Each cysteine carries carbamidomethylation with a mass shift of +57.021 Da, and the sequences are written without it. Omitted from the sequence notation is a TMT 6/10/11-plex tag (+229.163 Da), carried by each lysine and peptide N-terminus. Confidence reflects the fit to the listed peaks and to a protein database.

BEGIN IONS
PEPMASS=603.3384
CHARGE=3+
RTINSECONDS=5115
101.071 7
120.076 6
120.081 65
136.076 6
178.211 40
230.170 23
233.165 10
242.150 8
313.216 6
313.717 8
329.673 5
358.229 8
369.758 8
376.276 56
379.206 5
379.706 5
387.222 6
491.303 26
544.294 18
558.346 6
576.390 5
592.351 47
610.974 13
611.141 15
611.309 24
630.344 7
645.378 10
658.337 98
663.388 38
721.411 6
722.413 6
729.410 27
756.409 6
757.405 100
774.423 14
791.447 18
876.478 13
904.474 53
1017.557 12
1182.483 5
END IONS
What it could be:
1) QGENVFLQATDK [high, 99%]
Modifications: only the fixed ones; Molecular formula: C74[13C]8H132N18[15N]2O25; Error: +2.9 ppm; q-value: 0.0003; Protein's organism: Felis catus; Measured neutral mass: 1806.993 Da; Order not shown by the fragments: G2-E3
Peak labels: y1 (376.276); y2 (491.303); y3 (592.351); y4 (663.388); y5 (791.447); b1 (358.229); b3 (544.294); b4 (658.337); b5 (757.405); b6 (904.474); b7 (1017.557); y4-H2O (645.378); y5-NH3 (774.423); y5-H2O 2+ (387.222); a4 (630.344); a5 (729.410); a6 (876.478); internal LQ (242.150); imm. Q (101.071); imm. F (120.081); whole tag (230.170)

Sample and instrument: The origin of the sample is Felis catus. Enzymatic digestion was performed using trypsin. Instrument: Orbitrap Fusion Lumos.